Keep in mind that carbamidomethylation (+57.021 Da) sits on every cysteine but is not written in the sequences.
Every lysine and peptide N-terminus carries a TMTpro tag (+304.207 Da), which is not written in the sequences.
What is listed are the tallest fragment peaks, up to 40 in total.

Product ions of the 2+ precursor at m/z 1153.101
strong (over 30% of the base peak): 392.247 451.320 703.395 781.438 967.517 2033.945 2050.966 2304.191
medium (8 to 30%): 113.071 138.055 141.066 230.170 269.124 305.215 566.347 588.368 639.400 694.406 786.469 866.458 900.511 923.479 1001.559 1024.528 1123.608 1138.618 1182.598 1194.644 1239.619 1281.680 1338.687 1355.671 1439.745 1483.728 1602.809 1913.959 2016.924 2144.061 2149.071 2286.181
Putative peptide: SPVDYGTSAGVWSQDK
Chance of being right: 99%
Modifications: only the fixed ones | Share of listed intensity explained: 52% | Protein match: YTH domain-containing family protein (Ythdf1, F7F2Q6) | Observed mass: 2304.187 Da | Order taken from the database: P2-V3
Peak annotations: y1 = 451.32; y2 = 566.35; y3 = 694.41; y4 = 781.44; y5 = 967.52; y7 = 1123.61; y8 = 1194.64; y9 = 1281.68; y11 = 1439.75; y12 = 1602.81; y15 = 1913.96; b1 = 392.25; b3 = 588.37; b4 = 703.40; b5 = 866.46; b6 = 923.48; b7 = 1024.53; b9 = 1182.60; b10 = 1239.62; b11 = 1338.69; whole tag = 305.22

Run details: Sample source (organism): Rattus norvegicus. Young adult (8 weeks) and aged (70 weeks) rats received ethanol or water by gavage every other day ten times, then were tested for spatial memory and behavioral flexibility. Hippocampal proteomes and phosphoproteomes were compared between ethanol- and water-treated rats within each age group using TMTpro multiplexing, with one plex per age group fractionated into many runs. Sample conditions: material: hippocampus; time: young adult (8 weeks old at start); tmt mix: ethanol gavage and water gavage rats; fraction: 2. Cleavage enzyme: trypsin. Which instrument? Q Exactive HF.